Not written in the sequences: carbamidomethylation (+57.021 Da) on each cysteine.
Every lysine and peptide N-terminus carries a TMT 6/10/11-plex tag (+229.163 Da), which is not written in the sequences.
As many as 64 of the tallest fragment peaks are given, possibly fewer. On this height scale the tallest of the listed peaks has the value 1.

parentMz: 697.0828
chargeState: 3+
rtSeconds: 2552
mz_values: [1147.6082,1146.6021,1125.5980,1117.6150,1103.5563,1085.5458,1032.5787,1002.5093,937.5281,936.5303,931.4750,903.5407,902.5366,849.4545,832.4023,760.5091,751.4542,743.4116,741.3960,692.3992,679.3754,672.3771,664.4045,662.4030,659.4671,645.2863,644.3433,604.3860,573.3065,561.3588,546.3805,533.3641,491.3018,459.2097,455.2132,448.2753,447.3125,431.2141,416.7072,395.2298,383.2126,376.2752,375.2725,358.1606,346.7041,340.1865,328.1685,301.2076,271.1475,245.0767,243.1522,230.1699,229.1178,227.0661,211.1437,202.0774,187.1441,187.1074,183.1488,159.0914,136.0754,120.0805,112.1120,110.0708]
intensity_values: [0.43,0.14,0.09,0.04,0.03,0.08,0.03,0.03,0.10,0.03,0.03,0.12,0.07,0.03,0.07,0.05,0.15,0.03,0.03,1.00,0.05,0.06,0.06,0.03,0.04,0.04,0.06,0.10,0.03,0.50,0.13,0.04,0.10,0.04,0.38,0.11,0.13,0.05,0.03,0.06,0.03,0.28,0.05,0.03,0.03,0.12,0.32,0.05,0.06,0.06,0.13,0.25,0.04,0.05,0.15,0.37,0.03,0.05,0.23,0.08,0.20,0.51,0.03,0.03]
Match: DEVVCVATILTLVAK
ID confidence: very likely
Modifications: only the fixed ones
Elemental formula: C88[13C]8H167N19[15N]2O27S
Explained intensity: 16%
Neutral mass: 2088.227 Da
Stretches of unproven order: D1-V3
Explained peaks: intact tag = 230.1699, y1 = 376.2752, y2 = 447.3125, y3 = 546.3805, b3 = 573.3065, y4 = 659.4671, b4 = 672.3771, y5 = 760.5091, b5 = 832.4023, b6 = 931.4750, b7 = 1002.5093, b8-H2O = 1085.5458, b8 = 1103.5563

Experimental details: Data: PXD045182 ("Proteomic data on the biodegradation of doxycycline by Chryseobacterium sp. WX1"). The biological material was derived from Chryseobacterium sp. P567. Recorded for this sample: strain: WX1; material: cells; time: 24 h; medium: doxycycline degradation medium. The digest was prepared with trypsin. Setup: Orbitrap Exploris 480, HCD.